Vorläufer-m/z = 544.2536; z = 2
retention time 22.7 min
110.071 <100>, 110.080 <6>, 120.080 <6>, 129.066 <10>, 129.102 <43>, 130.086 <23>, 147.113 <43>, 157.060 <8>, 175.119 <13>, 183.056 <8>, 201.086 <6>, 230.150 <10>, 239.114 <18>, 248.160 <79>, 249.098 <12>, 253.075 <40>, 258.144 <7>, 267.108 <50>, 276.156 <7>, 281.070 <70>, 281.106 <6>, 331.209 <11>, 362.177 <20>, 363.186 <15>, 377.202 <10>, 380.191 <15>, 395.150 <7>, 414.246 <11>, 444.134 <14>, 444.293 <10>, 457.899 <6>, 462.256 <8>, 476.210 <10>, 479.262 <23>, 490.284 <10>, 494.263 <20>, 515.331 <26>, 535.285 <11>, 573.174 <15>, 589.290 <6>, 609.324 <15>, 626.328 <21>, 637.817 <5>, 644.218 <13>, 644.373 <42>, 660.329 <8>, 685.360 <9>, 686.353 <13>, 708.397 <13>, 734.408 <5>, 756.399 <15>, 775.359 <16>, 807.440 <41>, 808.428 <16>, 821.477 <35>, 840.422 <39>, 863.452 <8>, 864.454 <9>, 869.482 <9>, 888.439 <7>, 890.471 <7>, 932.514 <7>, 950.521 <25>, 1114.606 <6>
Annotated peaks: 175.119: y1, 331.209: y3, 444.293: y4, 515.331: y5, 644.373: y6, 807.440: y7, 281.070: b2, 444.134: b3, 573.174: b4, 644.218: b5, 253.075: a2, 110.071: imm(H)
Sequence: C(+39.99)HYEALGVR
Chance of being right: 75%
Neutral mass: 1086.493 Da

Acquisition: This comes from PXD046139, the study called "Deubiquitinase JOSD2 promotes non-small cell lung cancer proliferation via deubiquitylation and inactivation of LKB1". Derived from Homo sapiens. The sample: material: cell lysate affinity pull-down. The protease here was trypsin. Precursors were fragmented using HCD; instrument: Q Exactive Plus.